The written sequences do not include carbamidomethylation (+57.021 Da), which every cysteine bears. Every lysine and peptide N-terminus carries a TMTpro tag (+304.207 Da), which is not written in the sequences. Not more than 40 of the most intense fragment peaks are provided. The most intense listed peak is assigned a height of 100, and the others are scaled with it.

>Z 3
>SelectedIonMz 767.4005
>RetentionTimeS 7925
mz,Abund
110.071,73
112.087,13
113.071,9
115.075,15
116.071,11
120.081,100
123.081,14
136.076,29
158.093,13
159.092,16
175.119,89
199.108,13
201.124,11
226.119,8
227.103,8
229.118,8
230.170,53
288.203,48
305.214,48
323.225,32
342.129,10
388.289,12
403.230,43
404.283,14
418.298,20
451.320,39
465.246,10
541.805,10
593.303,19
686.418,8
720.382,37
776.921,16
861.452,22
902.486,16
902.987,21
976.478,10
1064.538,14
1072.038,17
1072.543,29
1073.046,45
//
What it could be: {"HRLQNEIEDLMVDVER": 0.90}
Calculated monoisotopic mass: 2299.1915 Da | Mass error: -5.1 ppm | Intensity explained: 36% | Bonds covered: 6 of 15 | Precursor neutral mass: 2299.180 Da
Labelled peaks:
- 110.071: imm(H)
- 112.087: imm(R-NH3)
- 158.093: y1-NH3
- 175.119: y1
- 305.214: whole tag
- 403.230: y3
- 541.805: b6²⁺
- 720.382: b9²⁺
- 776.921: b10²⁺
- 861.452: y7
- 976.478: y8

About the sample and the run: This one is from Homo sapiens. The peptides come from proteins digested with trypsin. Instrument: Orbitrap Exploris 480, HCD.